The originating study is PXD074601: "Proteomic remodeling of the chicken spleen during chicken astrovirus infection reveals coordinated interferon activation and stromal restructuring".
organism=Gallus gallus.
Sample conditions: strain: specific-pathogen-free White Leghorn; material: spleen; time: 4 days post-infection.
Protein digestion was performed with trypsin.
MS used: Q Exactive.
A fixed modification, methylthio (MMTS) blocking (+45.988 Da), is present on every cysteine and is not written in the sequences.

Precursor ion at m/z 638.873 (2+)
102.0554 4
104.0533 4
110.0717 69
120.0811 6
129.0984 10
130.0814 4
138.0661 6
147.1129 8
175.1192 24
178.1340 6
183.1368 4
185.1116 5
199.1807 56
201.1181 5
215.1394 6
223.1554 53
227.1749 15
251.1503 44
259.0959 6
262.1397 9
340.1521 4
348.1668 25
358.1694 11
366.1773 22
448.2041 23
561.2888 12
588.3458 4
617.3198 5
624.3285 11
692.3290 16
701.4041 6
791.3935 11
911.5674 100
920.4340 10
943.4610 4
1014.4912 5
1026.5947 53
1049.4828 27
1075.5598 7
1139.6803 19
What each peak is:
175.1192 → y1 +R
588.3458 → y5
911.5674 → y8 +PLL
1026.5947 → y9 +D
1139.6803 → y10 +L
251.1503 → b2 +HL
366.1773 → b3 +D
348.1668 → b3-H2O
223.1554 → a2
110.0717 → imm(H)
Putative peptide: HLDPLLQTALR (confidence 0.99)
Elemental formula: C57H97N17O16 | Calculated monoisotopic mass: 1275.7299 Da | Intensity explained: 57% | Protein: Arachidonate--CoA ligase (SLC27A4, A0A8V1ABS5) | Protein positions: 254-264 | Precursor neutral mass: 1275.731 Da
Probably co-isolated: LIEEVMIGEDK [z=2] - y1 147.1129, b2 227.1749, y2 262.1397, y4 448.2041, y5 561.2888, y6 692.3290, y7 791.3935, y8 920.4340, y9 1049.4828